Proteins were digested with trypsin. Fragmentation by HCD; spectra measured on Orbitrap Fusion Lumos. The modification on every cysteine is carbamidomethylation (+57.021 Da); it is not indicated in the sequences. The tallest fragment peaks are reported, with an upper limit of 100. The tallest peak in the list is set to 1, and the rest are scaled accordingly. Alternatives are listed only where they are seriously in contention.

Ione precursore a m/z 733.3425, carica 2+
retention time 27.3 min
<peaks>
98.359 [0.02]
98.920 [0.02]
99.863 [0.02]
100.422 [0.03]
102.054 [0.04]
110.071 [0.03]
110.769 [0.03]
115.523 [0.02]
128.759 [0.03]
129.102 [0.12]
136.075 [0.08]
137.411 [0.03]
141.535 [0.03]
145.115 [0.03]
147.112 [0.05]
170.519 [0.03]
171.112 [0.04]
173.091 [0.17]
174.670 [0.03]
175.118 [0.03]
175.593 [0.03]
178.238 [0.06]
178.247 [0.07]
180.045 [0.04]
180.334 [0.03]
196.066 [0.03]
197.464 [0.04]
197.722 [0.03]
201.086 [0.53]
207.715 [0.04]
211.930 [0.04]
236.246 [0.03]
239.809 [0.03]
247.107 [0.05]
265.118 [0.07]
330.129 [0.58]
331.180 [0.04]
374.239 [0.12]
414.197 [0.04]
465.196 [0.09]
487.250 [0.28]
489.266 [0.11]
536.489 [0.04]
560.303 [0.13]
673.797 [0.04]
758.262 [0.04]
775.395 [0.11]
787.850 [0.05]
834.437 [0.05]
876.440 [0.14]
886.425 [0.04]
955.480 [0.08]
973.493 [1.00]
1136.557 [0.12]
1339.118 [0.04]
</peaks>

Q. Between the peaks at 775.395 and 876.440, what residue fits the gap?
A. The residue matching the gap of 101.045 is threonine (T), residue mass 101.048.

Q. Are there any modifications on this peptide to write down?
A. No, nothing to report.

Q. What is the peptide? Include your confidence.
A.
- AEEYPTSQADGGLK (99%)

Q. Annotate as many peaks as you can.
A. 147.112 y1; 374.239 y4; 489.266 y5; 560.303 y6; 775.395 y8; 876.440 y9; 973.493 y10; 487.250 y10++; 1136.557 y11; 201.086 b2; 330.129 b3; 129.102 y1-H2O; 955.480 y10-H2O; 173.091 a2; 171.112 int. GL; 414.197 int. PTSQ; 102.054 E immonium; 136.075 Y immonium